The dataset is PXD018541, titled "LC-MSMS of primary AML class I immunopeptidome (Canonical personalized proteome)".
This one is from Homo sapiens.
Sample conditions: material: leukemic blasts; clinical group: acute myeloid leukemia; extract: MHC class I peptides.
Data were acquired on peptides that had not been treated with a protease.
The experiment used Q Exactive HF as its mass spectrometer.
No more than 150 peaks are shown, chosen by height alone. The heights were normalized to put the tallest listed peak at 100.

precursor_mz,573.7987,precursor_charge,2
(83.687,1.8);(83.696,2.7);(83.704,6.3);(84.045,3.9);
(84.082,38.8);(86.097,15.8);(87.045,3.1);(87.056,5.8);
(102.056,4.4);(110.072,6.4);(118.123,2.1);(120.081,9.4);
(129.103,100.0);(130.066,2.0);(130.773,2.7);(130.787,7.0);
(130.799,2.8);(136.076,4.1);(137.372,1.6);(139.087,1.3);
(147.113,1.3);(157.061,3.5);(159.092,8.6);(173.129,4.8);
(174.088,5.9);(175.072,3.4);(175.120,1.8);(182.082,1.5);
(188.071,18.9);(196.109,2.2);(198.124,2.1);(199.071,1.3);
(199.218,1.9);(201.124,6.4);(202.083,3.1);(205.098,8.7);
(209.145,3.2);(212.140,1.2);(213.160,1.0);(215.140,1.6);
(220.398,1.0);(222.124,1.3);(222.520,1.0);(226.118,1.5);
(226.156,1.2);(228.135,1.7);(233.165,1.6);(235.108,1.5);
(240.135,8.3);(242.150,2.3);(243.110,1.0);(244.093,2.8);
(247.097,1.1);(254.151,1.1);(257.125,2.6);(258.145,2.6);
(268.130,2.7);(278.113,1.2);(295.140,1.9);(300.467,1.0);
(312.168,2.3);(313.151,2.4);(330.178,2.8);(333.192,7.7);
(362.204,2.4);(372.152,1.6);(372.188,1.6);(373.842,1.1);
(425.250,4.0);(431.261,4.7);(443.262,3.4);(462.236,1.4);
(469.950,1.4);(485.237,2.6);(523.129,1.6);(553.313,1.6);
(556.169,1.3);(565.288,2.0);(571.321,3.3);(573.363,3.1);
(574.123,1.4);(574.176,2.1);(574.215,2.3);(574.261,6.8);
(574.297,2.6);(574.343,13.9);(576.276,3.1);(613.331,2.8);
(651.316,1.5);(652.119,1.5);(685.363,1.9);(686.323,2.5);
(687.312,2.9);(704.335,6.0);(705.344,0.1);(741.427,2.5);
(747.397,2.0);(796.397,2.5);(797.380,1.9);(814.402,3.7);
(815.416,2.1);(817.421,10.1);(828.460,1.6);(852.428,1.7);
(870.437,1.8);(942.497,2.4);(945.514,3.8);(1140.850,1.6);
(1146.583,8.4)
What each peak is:
84.045 immonium E-H2O
84.082 immonium K-NH3
86.097 immonium L/I
87.056 a(1)
102.056 immonium E
159.092 immonium W
174.088 a(2)
202.083 b(2)
205.098 y(1)
312.168 b(3)-H2O
313.151 b(3)-NH3
330.178 b(3)
333.192 y(2)
372.152 int. QNE
372.188 int. NEK
425.250 b(4)-H2O
443.262 b(4)
462.236 y(3)
485.237 int. LQNE
553.313 b(5)-H2O
565.288 parent-NH3++
571.321 b(5)
576.276 y(4)
685.363 b(6)
686.323 y(5)-H2O
687.312 y(5)-NH3
704.335 y(5)
705.344 y(5) 13C
796.397 b(7)-H2O
797.380 b(7)-NH3
814.402 b(7)
817.421 y(6)
942.497 b(8)
945.514 y(7)
Possible peptides: {"NSKLQNEKW": 0.99}
Modifications: none; Precursor mass error: -0.1 ppm; Explained intensity: 35%; Source protein: Probable phospholipid-transporting ATPase IM (ATP8B4, Q8TF62)